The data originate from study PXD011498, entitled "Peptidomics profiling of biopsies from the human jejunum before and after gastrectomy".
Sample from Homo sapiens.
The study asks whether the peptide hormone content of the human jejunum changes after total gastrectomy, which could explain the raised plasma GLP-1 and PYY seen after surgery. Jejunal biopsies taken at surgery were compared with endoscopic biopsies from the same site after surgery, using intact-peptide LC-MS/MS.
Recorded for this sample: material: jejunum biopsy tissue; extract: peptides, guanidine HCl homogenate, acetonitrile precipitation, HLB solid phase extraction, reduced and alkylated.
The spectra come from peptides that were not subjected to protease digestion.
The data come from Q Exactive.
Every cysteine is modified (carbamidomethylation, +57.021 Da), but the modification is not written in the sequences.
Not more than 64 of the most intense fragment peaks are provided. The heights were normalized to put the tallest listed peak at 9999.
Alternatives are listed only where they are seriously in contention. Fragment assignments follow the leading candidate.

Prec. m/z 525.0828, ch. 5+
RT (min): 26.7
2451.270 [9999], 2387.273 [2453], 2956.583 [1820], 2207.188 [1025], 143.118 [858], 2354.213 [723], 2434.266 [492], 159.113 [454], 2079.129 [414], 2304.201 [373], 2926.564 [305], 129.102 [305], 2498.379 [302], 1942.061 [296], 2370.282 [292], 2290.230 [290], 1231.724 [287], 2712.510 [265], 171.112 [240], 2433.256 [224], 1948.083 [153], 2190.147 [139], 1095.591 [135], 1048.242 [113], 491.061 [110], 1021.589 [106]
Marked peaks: 1021.589 y9, 1231.724 y11, 1942.061 y17, 2079.129 y18, 2207.188 y19, 2354.213 y20, 2451.270 y21, 491.061 y21 5+, 171.112 b2, 2190.147 y19-NH3, 1095.591 y19-NH3 2+, 2290.230 y20-CH4SO, 2387.273 y21-CH4SO, 2433.256 y21-H2O, 2434.266 y21-NH3, 143.118 a2
Best hit: AVPM[+15.9949]QHNNRPTQPLKGRTVRASF
Confidence: very likely
Modified residues: oxidation on M4; Chemical formula: C112H185N39O32S; Theoretical neutral mass: 2620.3769 Da; Precursor mass error: +0.3 ppm; Cleavages seen: 7 of 22; Protein: Carbonic anhydrase 1 (CA1, P00915); Position in protein: 239-261; Species: Homo sapiens; Precursor neutral mass: 2620.378 Da; Order taken from the database: A1-V2, N7-Q12, P13-L14, K15-F23